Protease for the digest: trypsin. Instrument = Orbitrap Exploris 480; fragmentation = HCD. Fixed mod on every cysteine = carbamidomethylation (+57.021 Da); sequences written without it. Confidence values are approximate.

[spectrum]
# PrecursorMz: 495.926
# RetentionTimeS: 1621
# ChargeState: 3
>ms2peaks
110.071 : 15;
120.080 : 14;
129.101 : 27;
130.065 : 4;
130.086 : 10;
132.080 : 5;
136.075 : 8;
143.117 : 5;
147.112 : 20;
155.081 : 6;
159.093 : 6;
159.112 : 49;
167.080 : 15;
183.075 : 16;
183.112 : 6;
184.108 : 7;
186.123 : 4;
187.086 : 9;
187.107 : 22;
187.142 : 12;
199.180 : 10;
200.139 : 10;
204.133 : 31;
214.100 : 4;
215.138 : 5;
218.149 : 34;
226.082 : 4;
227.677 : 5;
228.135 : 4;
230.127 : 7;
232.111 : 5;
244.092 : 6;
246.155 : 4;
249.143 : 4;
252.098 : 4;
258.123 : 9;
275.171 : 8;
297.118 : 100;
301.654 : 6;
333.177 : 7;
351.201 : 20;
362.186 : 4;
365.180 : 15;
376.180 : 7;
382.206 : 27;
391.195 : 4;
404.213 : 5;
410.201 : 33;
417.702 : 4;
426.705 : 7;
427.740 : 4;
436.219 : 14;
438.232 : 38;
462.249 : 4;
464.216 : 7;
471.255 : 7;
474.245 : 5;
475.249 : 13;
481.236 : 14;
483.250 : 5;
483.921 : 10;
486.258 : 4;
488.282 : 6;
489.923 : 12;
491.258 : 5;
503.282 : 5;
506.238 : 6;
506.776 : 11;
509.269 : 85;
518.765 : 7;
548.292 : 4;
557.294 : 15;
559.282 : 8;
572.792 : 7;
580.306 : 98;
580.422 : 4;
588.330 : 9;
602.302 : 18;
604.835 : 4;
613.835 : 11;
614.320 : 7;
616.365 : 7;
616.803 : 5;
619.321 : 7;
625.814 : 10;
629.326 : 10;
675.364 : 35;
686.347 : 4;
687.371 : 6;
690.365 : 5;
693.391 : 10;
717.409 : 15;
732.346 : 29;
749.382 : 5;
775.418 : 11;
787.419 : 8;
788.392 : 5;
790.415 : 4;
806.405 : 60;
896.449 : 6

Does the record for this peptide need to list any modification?
None to report.

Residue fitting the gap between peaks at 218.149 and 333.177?
The gap comes to 115.028. The residue that fits is aspartate (D), residue mass 115.027.

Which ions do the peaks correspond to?
y1 +K = 147.112 | y2 +A = 218.149 | y3 +D = 333.177 | y5 +AV = 503.282 | y6 +L = 616.365 | y7 +T = 717.409 | y8++ +H = 427.740 | y9++ +S = 471.255 | y10++ +A = 506.776 | y11++ +T = 557.294 | y12++ +L = 613.835 | b4 = 474.245 | y1-H2O = 129.101 | y1-NH3 = 130.086 | y2-H2O = 200.139 | y5-NH3 = 486.258 | y9-H2O++ = 462.249 | y11-H2O++ = 548.292 | y12-H2O++ = 604.835 | b7-H2O++ = 376.180 | b8-H2O++ = 426.705 | b9-H2O++ = 483.250 | b10-H2O++ = 518.765 | b12-H2O++ = 625.814 | a2 = 232.111 | prec-H2O+++ = 489.923 | immonium H = 110.071

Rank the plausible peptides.
QMLTASHTLAVDAK
Confidence: near certain
Likely also present: SVMSLAEAGK (2+), giving b2 = 187.107 | y2 = 204.133 | y3 = 275.171 | y4 = 404.213 | y5 = 475.249 | y6 = 588.330 | y7 = 675.364 | y8 = 806.405